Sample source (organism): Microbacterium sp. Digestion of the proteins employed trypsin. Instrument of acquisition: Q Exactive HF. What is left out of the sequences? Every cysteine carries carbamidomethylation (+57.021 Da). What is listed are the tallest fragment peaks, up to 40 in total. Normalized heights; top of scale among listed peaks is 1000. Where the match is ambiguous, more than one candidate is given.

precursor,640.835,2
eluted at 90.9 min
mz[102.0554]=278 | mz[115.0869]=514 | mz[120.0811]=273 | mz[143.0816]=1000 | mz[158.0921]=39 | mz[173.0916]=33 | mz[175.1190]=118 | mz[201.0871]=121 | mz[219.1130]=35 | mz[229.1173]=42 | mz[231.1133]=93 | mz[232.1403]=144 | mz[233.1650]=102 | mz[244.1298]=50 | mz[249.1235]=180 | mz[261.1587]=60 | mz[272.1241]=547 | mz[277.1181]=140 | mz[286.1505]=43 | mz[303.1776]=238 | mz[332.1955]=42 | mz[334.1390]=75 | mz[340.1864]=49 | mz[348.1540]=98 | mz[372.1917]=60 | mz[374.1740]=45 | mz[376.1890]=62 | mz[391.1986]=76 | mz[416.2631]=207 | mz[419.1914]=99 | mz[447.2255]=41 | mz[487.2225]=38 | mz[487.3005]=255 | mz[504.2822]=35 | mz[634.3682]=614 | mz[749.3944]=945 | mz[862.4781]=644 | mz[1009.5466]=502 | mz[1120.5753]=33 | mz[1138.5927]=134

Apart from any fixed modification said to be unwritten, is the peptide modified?
None.

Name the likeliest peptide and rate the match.
AAEFLDFALAGR
Match confidence: high
Also possible: none found

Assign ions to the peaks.
102.0554 E immonium, 115.0869 a2+, 120.0811 F immonium, 143.0816 b2+, 158.0921 y1-NH3+, 173.0916 int. AE-CO, 175.1190 y1+, 201.0871 int. AE, 219.1130 int. FA, 229.1173 int. LD, 232.1403 y2+, 233.1650 int. FL-CO, 244.1298 a3+, 249.1235 int. EF-CO, 261.1587 int. FL, 272.1241 b3+, 277.1181 int. EF, 286.1505 y3-NH3+, 303.1776 y3+, 332.1955 int. FAL, 334.1390 int. DFA, 348.1540 int. AEF, 376.1890 int. FLD, 391.1986 a4+, 416.2631 y4+, 419.1914 b4+, 447.2255 int. LDFA, 487.3005 y5+, 634.3682 y6+, 749.3944 y7+, 862.4781 y8+, 1009.5466 y9+, 1120.5753 y10-H2O+, 1138.5927 y10+

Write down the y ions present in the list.
y1, y2, y3, y4, y5, y6, y7, y8, y9 and y10.

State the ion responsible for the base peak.
Ion b2+ is the peak at m/z 143.0816: the first 2 residues (AA), charge 1+.

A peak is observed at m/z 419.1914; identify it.
Ion: b4+. m/z: 419.1914. Corresponds to the first 4 residues (AAEF), charge 1+.

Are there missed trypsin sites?
There are none.